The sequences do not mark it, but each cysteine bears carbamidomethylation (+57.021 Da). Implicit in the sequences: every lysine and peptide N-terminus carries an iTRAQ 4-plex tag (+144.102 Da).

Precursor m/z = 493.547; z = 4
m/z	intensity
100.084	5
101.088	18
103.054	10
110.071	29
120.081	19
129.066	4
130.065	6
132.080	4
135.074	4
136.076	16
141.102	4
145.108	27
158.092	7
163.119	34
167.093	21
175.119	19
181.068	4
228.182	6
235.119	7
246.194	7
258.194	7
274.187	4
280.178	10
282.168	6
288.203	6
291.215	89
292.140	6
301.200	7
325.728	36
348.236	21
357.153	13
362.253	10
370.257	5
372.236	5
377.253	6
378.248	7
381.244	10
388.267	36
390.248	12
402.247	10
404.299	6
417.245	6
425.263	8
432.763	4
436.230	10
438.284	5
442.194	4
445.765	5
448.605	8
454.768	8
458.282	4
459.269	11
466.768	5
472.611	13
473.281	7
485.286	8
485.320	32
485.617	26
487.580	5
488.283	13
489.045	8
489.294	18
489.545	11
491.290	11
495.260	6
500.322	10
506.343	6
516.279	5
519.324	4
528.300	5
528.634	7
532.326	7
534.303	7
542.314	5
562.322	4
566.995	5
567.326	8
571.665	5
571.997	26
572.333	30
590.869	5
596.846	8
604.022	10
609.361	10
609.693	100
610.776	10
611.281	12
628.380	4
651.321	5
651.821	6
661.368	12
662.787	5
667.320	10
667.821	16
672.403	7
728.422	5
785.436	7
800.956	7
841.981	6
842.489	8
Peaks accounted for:
- 291.215: y_1 +K
- 325.728: y_3++ +SK
- 390.248: y_4++ +E
- 454.768: y_5++ +E
- 590.869: y_6++ +K
- 672.403: y_7++ +Y
- 448.605: y_7+++
- 491.290: y_8+++ +Q
- 800.956: y_9++ +E
- 534.303: y_9+++
- 571.997: y_10+++ +L
- 258.194: b_1 +L
- 500.322: b_3 +LE
- 628.380: b_4 +Q
- 532.326: b_6++ +YK
- 596.846: b_7++ +E
- 661.368: b_8++ +E
- 274.187: y_1-NH3
- 381.244: y_4-H2O++
- 445.765: y_5-H2O++
- 489.045: p-H2O++++
- 489.294: p-NH3++++
- 136.076: Imm-Y
- 145.108: cleaved tag
- 489.545: p-NH3++++ isotope
- 572.333: y_10+++ isotope
Hits: {"LLEQYKEESKK": 0.99}
Calculated monoisotopic mass: 1970.1535 Da
Share of listed intensity explained: 33%
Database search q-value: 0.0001
Residues the ladder does not order: S9-K10

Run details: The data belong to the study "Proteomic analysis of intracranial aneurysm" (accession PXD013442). Sample species: Homo sapiens. The sample: material: brain vessel tissue; groups in itraq mix: control and three intracranial aneurysm subgroups (pooled). Peptides were generated by digestion with trypsin. Instrument = LTQ Orbitrap; fragmentation = HCD.